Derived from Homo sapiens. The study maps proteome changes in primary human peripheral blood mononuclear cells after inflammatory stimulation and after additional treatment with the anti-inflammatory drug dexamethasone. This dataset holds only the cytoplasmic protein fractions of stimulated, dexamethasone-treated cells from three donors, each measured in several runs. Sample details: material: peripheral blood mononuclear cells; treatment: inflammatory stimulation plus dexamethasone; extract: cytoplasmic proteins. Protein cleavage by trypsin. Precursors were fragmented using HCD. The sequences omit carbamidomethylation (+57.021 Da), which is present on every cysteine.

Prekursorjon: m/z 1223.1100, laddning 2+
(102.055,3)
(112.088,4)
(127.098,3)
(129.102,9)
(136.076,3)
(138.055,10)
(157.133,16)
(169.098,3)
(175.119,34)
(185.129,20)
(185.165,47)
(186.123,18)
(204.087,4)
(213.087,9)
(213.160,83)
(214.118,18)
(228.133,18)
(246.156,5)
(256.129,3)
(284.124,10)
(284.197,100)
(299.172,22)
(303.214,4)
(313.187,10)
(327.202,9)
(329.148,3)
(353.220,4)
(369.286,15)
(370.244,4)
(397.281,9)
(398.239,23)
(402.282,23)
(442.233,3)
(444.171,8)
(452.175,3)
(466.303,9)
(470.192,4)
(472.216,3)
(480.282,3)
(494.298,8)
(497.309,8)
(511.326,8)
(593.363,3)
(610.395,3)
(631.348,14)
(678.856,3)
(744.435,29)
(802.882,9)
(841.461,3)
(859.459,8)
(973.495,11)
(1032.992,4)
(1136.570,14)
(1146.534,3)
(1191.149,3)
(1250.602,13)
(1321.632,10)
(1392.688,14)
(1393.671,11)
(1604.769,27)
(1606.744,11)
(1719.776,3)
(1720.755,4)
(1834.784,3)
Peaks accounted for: y1 = 175.119; y2 = 303.214; y3 = 402.282; y5 = 631.348; y6 = 744.435; y7 = 859.459; y8 = 973.495; y9 = 1136.570; y10 = 1250.602; y11 = 1321.632; y12 = 1392.688; y14 = 1604.769; y14^2 = 802.882; y15 = 1719.776; y16 = 1834.784; b2 = 213.160; b3 = 284.197; b4 = 397.281; b5 = 511.326; b6 = 610.395; y7-H2O = 841.461; b5-NH3 = 494.298; b6-NH3 = 593.363; a2 = 185.165; a4 = 369.286; internal IA-CO = 157.133; internal IA = 185.129; internal NV-CO = 186.123; internal DP = 213.087; internal NV = 214.118; internal IN = 228.133; internal PDA = 284.124; internal AIN = 299.172; internal INV = 327.202; internal NVD = 329.148; internal AINV = 398.239; internal INVD = 442.233; internal NVDD = 444.171; R-NH3 immonium = 112.088; Y immonium = 136.076
Match: VIAINVDDPDAANYNDINDVKR picked at isotope +1
Confidence in the match: fairly high
Mods: none
Formula: C104H166N30O38
Theoretical neutral mass: 2443.1979 Da
Matched intensity: 85%
Cleavages seen: 18 of 21
Protein: Inorganic pyrophosphatase (PPA1, Q15181)
Taxon: Homo sapiens
Residues the ladder does not order: V1-I2, P9-D10, N18-D19